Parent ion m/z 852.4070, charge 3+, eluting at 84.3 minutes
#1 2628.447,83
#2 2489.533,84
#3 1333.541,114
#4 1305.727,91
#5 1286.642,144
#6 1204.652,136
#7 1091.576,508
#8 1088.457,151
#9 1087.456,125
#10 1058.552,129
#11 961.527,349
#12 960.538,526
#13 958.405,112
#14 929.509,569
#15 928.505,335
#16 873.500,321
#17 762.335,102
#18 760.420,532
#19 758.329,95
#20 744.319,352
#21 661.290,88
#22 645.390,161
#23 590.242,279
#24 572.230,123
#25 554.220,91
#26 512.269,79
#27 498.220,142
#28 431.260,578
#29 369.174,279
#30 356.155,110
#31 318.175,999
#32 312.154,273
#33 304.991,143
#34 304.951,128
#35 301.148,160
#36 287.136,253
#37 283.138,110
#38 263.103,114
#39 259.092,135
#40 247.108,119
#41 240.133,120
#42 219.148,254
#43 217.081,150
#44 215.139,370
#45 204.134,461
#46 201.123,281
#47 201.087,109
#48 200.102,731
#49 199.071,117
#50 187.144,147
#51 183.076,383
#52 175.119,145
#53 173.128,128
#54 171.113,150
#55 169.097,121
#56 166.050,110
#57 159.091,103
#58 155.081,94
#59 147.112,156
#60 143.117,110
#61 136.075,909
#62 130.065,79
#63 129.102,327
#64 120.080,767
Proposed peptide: AQSSSEPAAEEYTLMSIDTIINGK, firm
Calculated mass: 2554.2109 Da; Mass error: -4.6 ppm; Backbone bonds with an ion: 17 of 23; Source protein: Glutamate--cysteine ligase catalytic subunit (Gclc, P97494); Protein's organism: Mus musculus
Assigned peaks: 129.102 [y1-H2O]; 136.075 [Y immonium]; 147.112 [y1]; 169.097 [PA internal]; 173.128 [SI-CO internal]; 183.076 [b2-NH3]; 187.144 [TL-CO internal]; 199.071 [SE-H2O internal]; 200.102 [b2]; 201.087 [AE internal]; 201.123 [SI internal]; 204.134 [y2]; 215.139 [TL internal]; 217.081 [SE internal]; 240.133 [PAA internal]; 259.092 [EE internal]; 287.136 [b3]; 301.148 [y3-NH3]; 318.175 [y3]; 356.155 [b4-H2O]; 369.174 [EPAA internal]; 431.260 [y4]; 498.220 [PAAEE internal]; 572.230 [b6-H2O]; 590.242 [b6]; 645.390 [y6]; 758.329 [b8]; 760.420 [y7]; 873.500 [y8]; 958.405 [b10]; 960.538 [y9]; 1087.456 [b11]; 1088.457 [b11+i]; 1091.576 [y10]; 1204.652 [y11]; 1305.727 [y12]; 1333.541 [b13-H2O]

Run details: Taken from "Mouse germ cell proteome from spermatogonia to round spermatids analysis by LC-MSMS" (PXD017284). Organism(s): Mus musculus. Recorded for this sample: material: male germ cells; fraction: fraction 1. Proteins were digested with trypsin. Spectra were recorded on Q Exactive HF using HCD fragmentation.